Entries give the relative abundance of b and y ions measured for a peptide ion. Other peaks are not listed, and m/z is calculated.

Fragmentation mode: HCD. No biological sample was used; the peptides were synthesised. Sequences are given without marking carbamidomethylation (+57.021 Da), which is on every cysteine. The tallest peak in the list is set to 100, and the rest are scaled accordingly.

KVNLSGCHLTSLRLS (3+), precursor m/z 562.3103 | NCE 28
106.050 11 y1
110.071 22 imm H
228.171 9 b2
342.214 2 b3
375.235 4 y3
448.724 68 b8 2+
455.298 3 b4
463.775 18 y8 2+
488.319 5 y4
505.266 31 b9 2+
543.790 3 y9 2+
555.790 11 b10 2+
572.301 7 y10 2+
575.351 28 y5
615.817 38 y11 2+
672.359 18 y12 2+
676.399 100 y6
729.380 89 y13 2+
759.382 18 b7
778.914 67 y14 2+
789.483 39 y7
896.441 13 b8
926.542 5 y8
1230.626 4 y11

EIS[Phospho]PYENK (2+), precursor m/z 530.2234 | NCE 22
147.113 16 y1
243.134 31 b2
261.156 87 y2
325.661 11 y5 2+
390.198 40 y3
409.160 16 y6 2+
410.132 16 b3
465.702 8 y7 2+
553.262 30 y4
650.314 100 y5
670.248 2 b5
799.291 17 b6
817.313 84 y6

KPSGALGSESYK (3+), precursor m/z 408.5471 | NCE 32
147.113 25 y1
157.097 1 b3 2+
199.108 2 y3 2+
226.155 15 b2
307.145 2 y5 2+
310.176 16 y2
370.208 11 b4
397.208 27 y3
441.246 100 b5
526.251 14 y4
554.330 8 b6
611.351 6 b7
613.283 15 y5
670.304 47 y6
783.388 1 y7

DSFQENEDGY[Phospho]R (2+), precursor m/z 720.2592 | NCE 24
175.119 16 y1
350.135 9 b3
475.170 29 y3
478.193 10 b4
545.695 46 y8 2+
590.197 51 y4
607.236 13 b5
619.230 80 y9 2+
719.240 13 y5
833.283 98 y6
962.325 100 y7
1090.384 11 y8

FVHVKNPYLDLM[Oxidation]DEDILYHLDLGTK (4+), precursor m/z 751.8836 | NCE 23
549.808 50 b9 2+
607.322 50 b10 2+
839.903 50 y14 2+
896.445 25 y15 2+
920.130 50 y23 3+
953.959 100 y16 2+
1010.501 50 y17 2+

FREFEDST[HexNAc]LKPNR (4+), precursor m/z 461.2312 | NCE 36
175.119 21 y1
193.611 2 y3 2+
257.658 9 y4 2+
289.162 3 y2
304.177 3 b2
386.215 100 y3
433.219 4 b3
514.310 43 y4
580.288 10 b4
627.394 27 y5
709.330 13 b5
824.357 40 b6
911.389 11 b7
931.521 2 y6

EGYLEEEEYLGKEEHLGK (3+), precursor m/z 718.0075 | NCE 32
147.113 9 y1
187.071 21 b2
204.134 37 y2
317.218 25 y3
350.135 27 b3
449.243 10 y8 2+
454.277 18 y4
505.785 5 y9 2+
583.320 10 y5
587.317 12 y10 2+
651.838 17 y11 2+
712.362 18 y6
716.359 31 y12 2+
780.881 74 y13 2+
840.457 11 y7
845.402 100 y14 2+
897.479 59 y8
901.944 50 y15 2+
983.476 7 y16 2+
1010.563 26 y9
1011.986 6 y17 2+
1173.626 15 y10
1302.669 5 y11

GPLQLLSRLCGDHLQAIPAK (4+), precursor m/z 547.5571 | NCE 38
147.113 45 y1
155.081 67 b2
218.150 21 y2
268.166 13 b3
314.195 1 y6 2+
315.203 100 y3
396.224 3 b4
428.287 6 y4
439.266 2 y8 2+
499.324 6 y5
522.612 4 y14 3+
560.307 5 y15 3+
598.001 5 y16 3+
598.334 4 b11 2+
627.382 7 y6
640.688 2 y17 3+
655.848 4 b12 2+
724.377 6 b13 2+
739.898 2 y13 2+
740.466 4 y7
780.919 4 b14 2+
783.414 1 y14 2+
839.956 2 y15 2+
844.949 5 b15 2+
880.467 1 b16 2+
896.499 4 y16 2+
1310.688 2 b12

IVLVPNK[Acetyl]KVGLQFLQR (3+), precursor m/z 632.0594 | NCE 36
175.119 13 y1
213.160 99 b2
303.178 7 y2
326.244 35 b3
416.262 7 y3
544.832 5 y9 2+
563.330 15 y4
629.885 16 y10 2+
686.907 15 y11 2+
691.389 16 y5
735.433 100 y12 2+
784.967 11 y13 2+
804.473 8 y6
841.509 4 y14 2+
861.494 83 y7
960.562 73 y8
1088.657 37 y9
1258.763 12 y10
1372.806 9 y11
1469.859 11 y12

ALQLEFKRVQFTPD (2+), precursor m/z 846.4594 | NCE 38
185.128 28 b2
231.098 100 y2
313.187 44 b3
332.145 11 y3
426.271 7 b4
543.327 2 b9 2+
555.314 3 b5
607.356 2 b10 2+
731.414 1 b12 2+
862.442 9 y7
986.578 7 b8
990.537 10 y8
1085.647 2 b9
1137.605 18 y9
1213.705 5 b10
1266.648 20 y10
1360.774 2 b11
1379.732 17 y11
1461.821 3 b12
1507.790 4 y12